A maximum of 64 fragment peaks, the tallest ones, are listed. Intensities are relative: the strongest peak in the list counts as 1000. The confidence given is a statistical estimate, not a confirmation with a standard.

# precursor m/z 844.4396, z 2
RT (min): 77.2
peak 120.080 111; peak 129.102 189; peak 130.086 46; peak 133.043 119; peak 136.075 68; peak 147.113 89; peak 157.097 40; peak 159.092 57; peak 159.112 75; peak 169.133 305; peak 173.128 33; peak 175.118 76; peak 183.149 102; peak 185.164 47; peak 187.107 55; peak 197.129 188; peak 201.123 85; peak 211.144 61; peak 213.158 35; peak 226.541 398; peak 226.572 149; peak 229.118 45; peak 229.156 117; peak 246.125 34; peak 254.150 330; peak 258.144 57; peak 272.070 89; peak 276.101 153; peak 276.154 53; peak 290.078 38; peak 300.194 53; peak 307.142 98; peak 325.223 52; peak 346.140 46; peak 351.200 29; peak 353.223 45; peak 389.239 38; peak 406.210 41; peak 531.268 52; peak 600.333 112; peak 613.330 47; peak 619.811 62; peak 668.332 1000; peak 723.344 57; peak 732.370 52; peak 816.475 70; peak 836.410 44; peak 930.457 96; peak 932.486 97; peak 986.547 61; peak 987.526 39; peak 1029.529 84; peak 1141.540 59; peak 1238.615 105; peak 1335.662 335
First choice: GVPVPPGFTISTEVC(cam)K (very high)
Mods: carbamidomethylation on C15; Formula: C76H122N18O23S; Error: -0.3 ppm; Cleavages seen: 10 of 15; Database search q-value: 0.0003; Organism: Fervidobacterium changbaicum; Order not fixed by the main ion series: G1-V2, G7-T9, S11-E13
Assignments:
peak 120.080 111 = immonium F; peak 129.102 189 = a2; peak 130.086 46 = y1-NH3; peak 133.043 119 = immonium C(cam); peak 136.075 68 = n/a; peak 147.113 89 = y1; peak 157.097 40 = b2; peak 159.092 57 = n/a; peak 159.112 75 = n/a; peak 169.133 305 = internal VP-CO; peak 173.128 33 = internal IS-CO; peak 175.118 76 = n/a; peak 183.149 102 = n/a; peak 185.164 47 = n/a; peak 187.107 55 = n/a; peak 197.129 188 = internal VP; peak 201.123 85 = internal IS; peak 211.144 61 = n/a; peak 213.158 35 = n/a; peak 226.541 398 = n/a; peak 226.572 149 = n/a; peak 229.118 45 = internal EV; peak 229.156 117 = n/a; peak 246.125 34 = n/a; peak 254.150 330 = b3; peak 258.144 57 = n/a; peak 272.070 89 = n/a; peak 276.101 153 = n/a; peak 276.154 53 = n/a; peak 290.078 38 = n/a; peak 300.194 53 = n/a; peak 307.142 98 = y2; peak 325.223 52 = a4; peak 346.140 46 = n/a; peak 351.200 29 = internal VPPG; peak 353.223 45 = b4; peak 389.239 38 = n/a; peak 406.210 41 = y3; peak 531.268 52 = n/a; peak 600.333 112 = n/a; peak 613.330 47 = internal PPGFTI; peak 619.811 62 = y11^2+; peak 668.332 1000 = y12^2+; peak 723.344 57 = y6; peak 732.370 52 = n/a; peak 816.475 70 = n/a; peak 836.410 44 = y7; peak 930.457 96 = n/a; peak 932.486 97 = n/a; peak 986.547 61 = n/a; peak 987.526 39 = n/a; peak 1029.529 84 = n/a; peak 1141.540 59 = y10; peak 1238.615 105 = y11; peak 1335.662 335 = y12

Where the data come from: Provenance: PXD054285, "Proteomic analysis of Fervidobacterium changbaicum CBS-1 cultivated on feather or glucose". Sample origin: Fervidobacterium changbaicum. Recorded for this sample: strain: CBS-1; genome: CP026721. Enzyme used for proteolysis: trypsin. The mass spectrometer was Orbitrap Exploris 480.